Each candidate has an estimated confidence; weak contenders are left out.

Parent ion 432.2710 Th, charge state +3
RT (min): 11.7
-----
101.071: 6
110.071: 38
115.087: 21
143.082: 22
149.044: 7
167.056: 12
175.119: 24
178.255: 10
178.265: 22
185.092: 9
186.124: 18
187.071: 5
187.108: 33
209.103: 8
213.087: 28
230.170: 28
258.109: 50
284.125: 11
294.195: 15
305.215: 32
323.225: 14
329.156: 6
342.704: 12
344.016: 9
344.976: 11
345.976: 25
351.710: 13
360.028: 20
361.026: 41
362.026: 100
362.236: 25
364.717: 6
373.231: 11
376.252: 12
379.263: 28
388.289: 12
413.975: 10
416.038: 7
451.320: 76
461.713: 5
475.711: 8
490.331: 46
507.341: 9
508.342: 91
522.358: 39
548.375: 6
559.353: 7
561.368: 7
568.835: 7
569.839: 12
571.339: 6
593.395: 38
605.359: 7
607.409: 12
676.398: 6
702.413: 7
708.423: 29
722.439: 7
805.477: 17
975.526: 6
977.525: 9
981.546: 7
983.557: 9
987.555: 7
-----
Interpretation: GK(tmtpro)PDAAK(tmtpro)
Reliability: high, 98%
Molecular formula: C45[13C]14H101N11[15N]4O16 | Theoretical neutral mass: 1293.7902 Da | Bonds covered: 5 of 6 | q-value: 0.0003 | Precursor neutral mass: 1293.791 Da | Order not fixed by the main ion series: G1-K2
Fragment annotation: 258.109 [internal DAA], 284.125 [internal PDA], 294.195 [b3(2+)], 305.215 [intact tag], 342.704 [b4-H2O(2+)], 351.710 [b4(2+)], 451.320 [y1], 490.331 [b2], 522.358 [y2], 593.395 [y3], 702.413 [b4], 708.423 [y4], 805.477 [y5]

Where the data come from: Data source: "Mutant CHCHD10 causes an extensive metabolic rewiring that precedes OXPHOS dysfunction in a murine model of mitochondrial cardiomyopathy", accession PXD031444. In terms of species, the sample is from Mus musculus. Sample conditions: material: heart. The proteins were cleaved with trypsin. Peptides were fragmented with HCD and the spectra were recorded on Orbitrap Fusion Lumos.